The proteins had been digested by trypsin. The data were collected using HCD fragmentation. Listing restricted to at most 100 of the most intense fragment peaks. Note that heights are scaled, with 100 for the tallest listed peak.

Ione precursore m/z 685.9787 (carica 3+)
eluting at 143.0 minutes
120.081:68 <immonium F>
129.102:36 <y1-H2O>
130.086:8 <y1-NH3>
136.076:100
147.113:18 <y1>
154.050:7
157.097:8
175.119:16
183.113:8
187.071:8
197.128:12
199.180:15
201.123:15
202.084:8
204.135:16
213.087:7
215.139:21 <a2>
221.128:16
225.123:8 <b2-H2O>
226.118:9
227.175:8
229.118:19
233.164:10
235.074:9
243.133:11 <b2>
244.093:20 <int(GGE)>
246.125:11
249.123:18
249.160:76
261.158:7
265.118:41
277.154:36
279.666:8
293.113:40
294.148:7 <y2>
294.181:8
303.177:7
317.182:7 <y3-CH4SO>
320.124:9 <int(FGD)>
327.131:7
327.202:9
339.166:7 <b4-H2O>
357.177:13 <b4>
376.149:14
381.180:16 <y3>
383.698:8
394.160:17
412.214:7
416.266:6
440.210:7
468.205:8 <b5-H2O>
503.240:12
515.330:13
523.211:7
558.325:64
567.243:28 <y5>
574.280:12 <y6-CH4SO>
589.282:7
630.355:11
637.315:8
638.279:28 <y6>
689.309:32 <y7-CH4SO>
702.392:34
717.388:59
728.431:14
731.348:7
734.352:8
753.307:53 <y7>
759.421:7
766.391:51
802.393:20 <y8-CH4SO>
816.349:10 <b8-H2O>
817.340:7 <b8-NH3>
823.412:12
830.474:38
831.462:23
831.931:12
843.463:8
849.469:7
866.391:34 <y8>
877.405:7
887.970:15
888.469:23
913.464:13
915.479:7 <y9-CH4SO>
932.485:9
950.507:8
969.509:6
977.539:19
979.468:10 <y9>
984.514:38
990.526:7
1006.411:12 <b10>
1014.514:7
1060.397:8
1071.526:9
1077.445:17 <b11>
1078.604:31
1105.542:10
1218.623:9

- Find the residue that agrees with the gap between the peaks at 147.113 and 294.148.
  That is a gap of 147.035, so it matches methionine (M) with oxidation (residue mass 147.035).

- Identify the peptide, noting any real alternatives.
  ELGGESNFGDALLDAGESM[+15.9949]K
Certainty: high
Other candidates: none found

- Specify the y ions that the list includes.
  y1, y2, y3, y5, y6, y7, y8 and y9.

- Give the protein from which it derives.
  Endophilin-A2 (SH3GL1, Q99961), residues 103 to 122.

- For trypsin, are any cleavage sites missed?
  No missed sites.

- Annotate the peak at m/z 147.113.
  m/z 147.113: y1, the last residue (K), charge 1+.